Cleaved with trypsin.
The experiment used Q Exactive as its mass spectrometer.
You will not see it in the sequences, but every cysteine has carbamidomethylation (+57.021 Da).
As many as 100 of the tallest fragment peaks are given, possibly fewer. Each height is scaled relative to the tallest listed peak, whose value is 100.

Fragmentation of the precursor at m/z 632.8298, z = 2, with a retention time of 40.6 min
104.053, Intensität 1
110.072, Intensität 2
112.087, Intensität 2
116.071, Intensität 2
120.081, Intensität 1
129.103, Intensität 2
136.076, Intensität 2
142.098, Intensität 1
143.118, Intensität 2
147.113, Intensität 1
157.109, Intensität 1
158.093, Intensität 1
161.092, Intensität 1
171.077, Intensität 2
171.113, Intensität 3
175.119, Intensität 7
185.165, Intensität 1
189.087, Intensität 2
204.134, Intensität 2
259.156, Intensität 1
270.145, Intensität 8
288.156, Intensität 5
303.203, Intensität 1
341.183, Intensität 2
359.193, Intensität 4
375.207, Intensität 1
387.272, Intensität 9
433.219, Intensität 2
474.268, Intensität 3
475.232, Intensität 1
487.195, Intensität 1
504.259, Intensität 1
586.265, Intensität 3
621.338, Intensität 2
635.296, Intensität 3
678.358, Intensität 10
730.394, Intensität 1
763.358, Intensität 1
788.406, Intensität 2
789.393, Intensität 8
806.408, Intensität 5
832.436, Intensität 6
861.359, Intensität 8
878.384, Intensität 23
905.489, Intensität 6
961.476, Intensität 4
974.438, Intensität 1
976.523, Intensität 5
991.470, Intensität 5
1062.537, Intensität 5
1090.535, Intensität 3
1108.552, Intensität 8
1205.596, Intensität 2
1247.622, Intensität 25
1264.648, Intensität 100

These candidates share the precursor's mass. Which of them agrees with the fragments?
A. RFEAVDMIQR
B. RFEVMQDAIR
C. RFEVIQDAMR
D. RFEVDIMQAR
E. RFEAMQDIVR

The answer is RFEAMQDIVR, option E.

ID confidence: high
Peak assignments:
1264.65  prec
878.38  b7
387.27  y3
1108.55  y9
861.36  b7-NH3
175.12  y1
832.44  y7
1062.54  a9
991.47  b8
961.48  y8
1090.54  b9
635.30  b5
433.22  b3
112.09  imm R-NH3
157.11  y1-H2O
974.44  b8-NH3
158.09  y1-NH3
104.05  imm M
120.08  imm F
763.36  b6
504.26  b4
Further peaks fit a co-eluting peptide: STVAVQGFGNVGK/2 at m/z 632.34, with y1 147.11, b2 189.09, y2 204.13, b3 288.16, y3 303.20, b4 359.19, y5 474.27, y6 621.34, y7 678.36, y9 905.49, y10 976.52